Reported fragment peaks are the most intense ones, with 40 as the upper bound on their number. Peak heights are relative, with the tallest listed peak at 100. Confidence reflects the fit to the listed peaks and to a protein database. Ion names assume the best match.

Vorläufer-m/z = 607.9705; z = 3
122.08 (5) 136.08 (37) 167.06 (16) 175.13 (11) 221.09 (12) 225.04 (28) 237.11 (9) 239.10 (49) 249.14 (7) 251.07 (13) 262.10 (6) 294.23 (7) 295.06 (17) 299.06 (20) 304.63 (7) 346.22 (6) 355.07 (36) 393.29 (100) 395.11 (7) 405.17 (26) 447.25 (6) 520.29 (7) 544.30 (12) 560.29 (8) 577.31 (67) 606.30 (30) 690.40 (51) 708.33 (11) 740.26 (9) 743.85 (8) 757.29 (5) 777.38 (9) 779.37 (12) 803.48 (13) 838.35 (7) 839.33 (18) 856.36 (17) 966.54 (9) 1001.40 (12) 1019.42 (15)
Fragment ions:
520.29: y4+
577.31: y5+ +G
690.40: y6+ +L
803.48: y7+ +I
966.54: y8+ +Y
757.29: b7+
856.36: b8+ +V
1019.42: b9+ +Y
304.63: b6-H2O++
740.26: b7-NH3+
838.35: b8-H2O+
839.33: b8-NH3+
1001.40: b9-H2O+
136.08: imm. Y
Best candidate: QSADHSMVYILGTMLR 0.90
Mods: none; Chemical formula: C78H128N22O24S2; Error: -0.9 ppm; Intensity explained: 37%; Bonds covered: 6 of 15; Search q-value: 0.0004; Measured neutral mass: 1820.890 Da; Stretches of unproven order: Q1-M7, T13-R16

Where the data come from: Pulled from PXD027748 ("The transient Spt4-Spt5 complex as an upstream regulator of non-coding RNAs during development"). Sample from Paramecium tetraurelia. Anti-FLAG M2 agarose immunoprecipitation from whole-cell lysates, glycine or 3xFLAG peptide elution; TCEP reduction, MMTS blocking, trypsin digestion; nanoACQUITY RP-18 nano-LC, 160 min ACN gradient, Q Exactive data-dependent MS/MS. Protease used: trypsin. The mass spectrometer was Q Exactive.